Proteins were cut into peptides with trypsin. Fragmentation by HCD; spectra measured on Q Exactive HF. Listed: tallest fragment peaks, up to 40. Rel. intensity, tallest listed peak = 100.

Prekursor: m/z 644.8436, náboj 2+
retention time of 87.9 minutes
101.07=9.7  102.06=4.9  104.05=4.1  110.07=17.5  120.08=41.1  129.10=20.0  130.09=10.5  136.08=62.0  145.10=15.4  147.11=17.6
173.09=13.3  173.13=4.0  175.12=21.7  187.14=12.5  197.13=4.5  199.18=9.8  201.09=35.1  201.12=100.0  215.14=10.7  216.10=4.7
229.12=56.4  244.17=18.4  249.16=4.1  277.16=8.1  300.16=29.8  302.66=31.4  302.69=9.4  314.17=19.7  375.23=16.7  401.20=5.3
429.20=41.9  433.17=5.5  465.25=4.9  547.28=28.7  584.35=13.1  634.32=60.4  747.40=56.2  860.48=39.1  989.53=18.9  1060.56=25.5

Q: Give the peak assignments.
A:
Imm-E 102.06
AE-CO internal 173.09
y1+ 175.12
AE internal 201.09
a2+ 201.12
b2+ 229.12
b3+ 300.16
IAE internal 314.17
y3+ 375.23
a4+ 401.20
b4+ 429.20
y5+ 547.28
y6+ 634.32
y7+ 747.40
y8+ 860.48
y9+ 989.53
y10+ 1060.56

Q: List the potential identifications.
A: DIAEILSGDVTR
Confidence: near certain
Next best: none

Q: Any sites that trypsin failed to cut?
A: No missed cleavages.

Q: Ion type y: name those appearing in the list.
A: y1, y3, y5, y6, y7, y8, y9 and y10.

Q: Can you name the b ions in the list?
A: b2, b3 and b4.

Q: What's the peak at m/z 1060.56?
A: At m/z 1060.56: y10+, corresponding to the last 10 residues (AEILSGDVTR), charge 1+.